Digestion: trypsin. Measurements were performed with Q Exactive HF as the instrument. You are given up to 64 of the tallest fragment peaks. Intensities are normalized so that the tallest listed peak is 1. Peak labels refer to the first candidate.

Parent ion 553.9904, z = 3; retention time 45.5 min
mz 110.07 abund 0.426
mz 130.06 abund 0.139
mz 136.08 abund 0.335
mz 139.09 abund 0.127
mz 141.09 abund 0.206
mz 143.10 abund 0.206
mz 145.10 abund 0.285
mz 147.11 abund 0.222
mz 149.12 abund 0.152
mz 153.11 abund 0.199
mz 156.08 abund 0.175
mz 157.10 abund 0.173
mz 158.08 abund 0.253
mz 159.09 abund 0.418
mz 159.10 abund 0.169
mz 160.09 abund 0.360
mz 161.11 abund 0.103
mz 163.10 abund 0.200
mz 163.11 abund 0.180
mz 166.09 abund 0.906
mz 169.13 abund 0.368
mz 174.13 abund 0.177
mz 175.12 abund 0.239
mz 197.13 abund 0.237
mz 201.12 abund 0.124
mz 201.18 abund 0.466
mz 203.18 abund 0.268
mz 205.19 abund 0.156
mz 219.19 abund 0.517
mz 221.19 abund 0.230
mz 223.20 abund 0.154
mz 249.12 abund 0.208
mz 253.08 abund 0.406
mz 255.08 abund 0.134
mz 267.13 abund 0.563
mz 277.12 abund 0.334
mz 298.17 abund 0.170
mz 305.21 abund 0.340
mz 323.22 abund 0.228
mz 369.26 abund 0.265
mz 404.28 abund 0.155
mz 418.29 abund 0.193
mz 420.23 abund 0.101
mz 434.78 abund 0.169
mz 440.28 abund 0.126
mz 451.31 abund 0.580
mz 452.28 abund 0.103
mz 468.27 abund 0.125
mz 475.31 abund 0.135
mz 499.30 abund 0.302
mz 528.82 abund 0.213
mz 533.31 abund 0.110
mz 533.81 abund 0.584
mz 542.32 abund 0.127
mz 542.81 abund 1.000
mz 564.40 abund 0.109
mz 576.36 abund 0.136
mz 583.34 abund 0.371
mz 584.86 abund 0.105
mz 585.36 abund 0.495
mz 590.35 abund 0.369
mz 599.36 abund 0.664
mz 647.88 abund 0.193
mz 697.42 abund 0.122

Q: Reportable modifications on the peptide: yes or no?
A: Yes, the peptide carries an iTRAQ 8-plex tag on the N-terminus and an iTRAQ 8-plex tag on K1.

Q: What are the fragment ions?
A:
m/z 166.09: y1+ +F
m/z 267.13: y2+ +T
m/z 369.26: b1++ +(+304.21)-K(+304.21)
m/z 434.78: b2++ +M
m/z 499.30: b3++ +E
m/z 542.81: b4++ +S
m/z 599.36: b5++ +I
m/z 647.88: b6++ +P
m/z 697.42: b7++ +V
m/z 249.12: y2-H2O+
m/z 533.81: b4-H2O++
m/z 590.35: b5-H2O++
m/z 298.17: internal SIP

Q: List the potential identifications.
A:
#1 (+304.21)-K(+304.21)MESIPVTF | 99%

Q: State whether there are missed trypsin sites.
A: Count: 1. Location: after K1.

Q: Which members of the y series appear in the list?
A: y1 and y2.